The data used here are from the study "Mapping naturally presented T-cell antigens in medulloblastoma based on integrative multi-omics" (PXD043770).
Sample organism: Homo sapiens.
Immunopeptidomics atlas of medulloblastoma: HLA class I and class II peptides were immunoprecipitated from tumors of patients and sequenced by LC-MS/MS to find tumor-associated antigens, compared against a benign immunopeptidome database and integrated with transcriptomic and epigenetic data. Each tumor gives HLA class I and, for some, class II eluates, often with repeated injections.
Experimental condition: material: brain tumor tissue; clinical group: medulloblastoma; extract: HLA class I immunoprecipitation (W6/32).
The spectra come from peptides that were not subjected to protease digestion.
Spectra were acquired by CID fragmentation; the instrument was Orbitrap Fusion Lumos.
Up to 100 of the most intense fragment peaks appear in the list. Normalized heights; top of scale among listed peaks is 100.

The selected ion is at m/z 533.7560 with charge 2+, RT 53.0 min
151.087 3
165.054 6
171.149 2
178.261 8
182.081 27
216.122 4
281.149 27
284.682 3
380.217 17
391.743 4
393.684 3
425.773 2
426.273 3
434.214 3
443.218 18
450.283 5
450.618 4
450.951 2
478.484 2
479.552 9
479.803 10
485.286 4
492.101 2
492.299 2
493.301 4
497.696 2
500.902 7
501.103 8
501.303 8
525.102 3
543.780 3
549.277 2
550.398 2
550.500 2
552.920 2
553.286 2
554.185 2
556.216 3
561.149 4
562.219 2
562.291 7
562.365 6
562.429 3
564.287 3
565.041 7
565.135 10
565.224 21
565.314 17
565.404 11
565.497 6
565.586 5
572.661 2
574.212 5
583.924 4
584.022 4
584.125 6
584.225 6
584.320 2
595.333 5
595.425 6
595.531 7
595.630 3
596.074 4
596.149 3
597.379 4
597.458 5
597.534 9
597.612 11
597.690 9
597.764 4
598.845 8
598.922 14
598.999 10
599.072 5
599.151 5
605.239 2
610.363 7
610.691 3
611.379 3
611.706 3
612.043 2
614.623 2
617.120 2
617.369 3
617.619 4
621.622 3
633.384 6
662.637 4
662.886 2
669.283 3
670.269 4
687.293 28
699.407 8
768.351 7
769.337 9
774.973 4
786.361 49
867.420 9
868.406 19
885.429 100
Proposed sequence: ETDNNIVVY (prob. 0.99)
Mods: none; Formula: C46H71N11O18; Precursor error: -0.4 ppm; Cleavages seen: 4 of 8; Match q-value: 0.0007; Neutral mass: 1065.497 Da; Residues whose order the peaks leave open: E1-N5
Peaks accounted for: 182.08 is y1, 281.15 is y2, 380.22 is y3, 426.27 is internal NIVV, 493.30 is y4, 574.21 is b5, 669.28 is b6-H2O, 670.27 is b6-NH3, 687.29 is b6, 768.35 is b7-H2O, 769.34 is b7-NH3, 786.36 is b7, 867.42 is b8-H2O, 868.41 is b8-NH3, 885.43 is b8